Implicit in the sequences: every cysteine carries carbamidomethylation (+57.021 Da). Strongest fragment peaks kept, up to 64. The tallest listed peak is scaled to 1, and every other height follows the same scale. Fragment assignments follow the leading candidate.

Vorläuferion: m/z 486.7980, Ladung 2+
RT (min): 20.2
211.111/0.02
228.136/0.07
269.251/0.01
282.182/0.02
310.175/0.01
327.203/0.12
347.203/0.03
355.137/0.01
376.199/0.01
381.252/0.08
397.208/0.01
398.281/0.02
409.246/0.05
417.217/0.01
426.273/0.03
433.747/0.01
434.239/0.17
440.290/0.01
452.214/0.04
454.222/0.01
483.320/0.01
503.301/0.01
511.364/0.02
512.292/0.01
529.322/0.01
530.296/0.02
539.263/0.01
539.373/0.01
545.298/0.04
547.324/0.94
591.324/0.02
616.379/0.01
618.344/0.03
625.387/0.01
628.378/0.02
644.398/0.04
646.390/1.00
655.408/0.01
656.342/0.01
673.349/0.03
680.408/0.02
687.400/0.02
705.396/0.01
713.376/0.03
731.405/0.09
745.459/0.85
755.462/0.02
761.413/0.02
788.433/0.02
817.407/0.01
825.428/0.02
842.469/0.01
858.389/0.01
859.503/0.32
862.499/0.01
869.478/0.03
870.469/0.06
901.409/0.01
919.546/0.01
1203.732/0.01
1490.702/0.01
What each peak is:
211.111 → b2-NH3
228.136 → b2
310.175 → b3-NH3
327.203 → b3
347.203 → y3
398.281 → a4
409.246 → b4-NH3
417.217 → y4-NH3
426.273 → b4
434.239 → y4
530.296 → y5-NH3
547.324 → y5
628.378 → y6-H2O
646.390 → y6
680.408 → b7-NH3
745.459 → y7
842.469 → y8-NH3
859.503 → y8
Match: LNVVLSATR
Match confidence: 0.99
Mods: none
Elemental formula: C42H77N13O13
Explained intensity: 80%
Bonds covered: 6 of 8
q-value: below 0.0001
Observed mass: 971.581 Da

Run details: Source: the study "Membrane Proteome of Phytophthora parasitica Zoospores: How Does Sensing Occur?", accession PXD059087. Taxonomy: Phytophthora nicotianae. Sample details: material: zoospore flagella membrane fraction; time: zoospore stage; medium: V8 liquid medium, then 2% water agar for 7 days, zoospores released in water; extract: membrane-enriched (Mem-PER), SDS-PAGE gel band in-gel tryptic digest. Proteins were proteolysed with trypsin. Measurements were performed with timsTOF Pro as the instrument.